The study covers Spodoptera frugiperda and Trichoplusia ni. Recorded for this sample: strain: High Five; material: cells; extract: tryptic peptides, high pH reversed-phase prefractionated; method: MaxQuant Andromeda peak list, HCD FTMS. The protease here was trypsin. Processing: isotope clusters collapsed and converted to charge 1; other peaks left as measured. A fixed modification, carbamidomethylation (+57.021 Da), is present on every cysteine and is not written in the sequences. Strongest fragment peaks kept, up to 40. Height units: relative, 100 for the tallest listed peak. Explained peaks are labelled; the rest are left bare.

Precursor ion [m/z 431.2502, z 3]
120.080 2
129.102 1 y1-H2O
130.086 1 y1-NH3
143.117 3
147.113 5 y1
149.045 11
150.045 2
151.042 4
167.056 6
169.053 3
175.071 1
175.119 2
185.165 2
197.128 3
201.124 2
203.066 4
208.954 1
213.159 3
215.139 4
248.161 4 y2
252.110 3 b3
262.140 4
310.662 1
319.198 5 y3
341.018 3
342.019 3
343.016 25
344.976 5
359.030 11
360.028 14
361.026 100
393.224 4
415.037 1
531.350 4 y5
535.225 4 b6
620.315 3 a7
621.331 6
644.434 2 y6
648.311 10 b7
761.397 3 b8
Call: GGHPDALIVLATK (90%)
Modifications: none | Intensity explained: 16% | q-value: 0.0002 | From protein: CRK SH3-binding GNRP (LOC113492608, A0A7E5VCF4) | Organism: Trichoplusia ni | Stretches of unproven order: G1-H3, P4-A6, V9-L10